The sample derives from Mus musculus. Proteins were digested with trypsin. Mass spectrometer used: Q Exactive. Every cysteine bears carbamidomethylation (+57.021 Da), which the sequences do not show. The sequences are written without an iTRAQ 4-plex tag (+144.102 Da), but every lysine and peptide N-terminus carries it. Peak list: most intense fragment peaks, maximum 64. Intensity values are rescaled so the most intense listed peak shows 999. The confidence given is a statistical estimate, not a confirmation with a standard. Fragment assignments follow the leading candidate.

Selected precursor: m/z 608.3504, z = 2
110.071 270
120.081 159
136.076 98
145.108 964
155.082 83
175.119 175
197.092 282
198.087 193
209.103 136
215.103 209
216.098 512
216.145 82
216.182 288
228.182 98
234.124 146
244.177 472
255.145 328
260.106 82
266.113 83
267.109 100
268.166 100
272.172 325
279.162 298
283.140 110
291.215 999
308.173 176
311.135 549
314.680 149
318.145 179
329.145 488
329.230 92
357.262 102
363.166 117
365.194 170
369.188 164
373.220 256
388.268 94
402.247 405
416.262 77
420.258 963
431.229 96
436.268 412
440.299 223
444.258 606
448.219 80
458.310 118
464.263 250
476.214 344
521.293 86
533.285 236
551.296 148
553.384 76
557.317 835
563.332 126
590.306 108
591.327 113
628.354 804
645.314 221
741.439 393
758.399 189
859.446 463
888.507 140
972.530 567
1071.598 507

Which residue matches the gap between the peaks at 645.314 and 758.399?
The gap comes to 113.085. The residue that fits is leucine or isoleucine (L/I), residue mass 113.084.

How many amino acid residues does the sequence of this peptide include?
It has 9 residues.

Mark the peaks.
m/z 175.119: y1
m/z 272.172: y2
m/z 645.314: y5
m/z 758.399: y6
m/z 859.446: y7
m/z 972.530: y8
m/z 244.177: b1
m/z 357.262: b2
m/z 458.310: b3
m/z 255.145: y2-NH3
m/z 369.188: y3-NH3
m/z 440.299: b3-H2O
m/z 553.384: b4-H2O
m/z 216.182: a1
m/z 145.108: intact tag

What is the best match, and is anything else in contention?
- VITIMQNPR 99%

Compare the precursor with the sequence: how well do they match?
theoretical_mz=608.3536; error=-5.3 ppm.

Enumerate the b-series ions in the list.
b1, b2 and b3.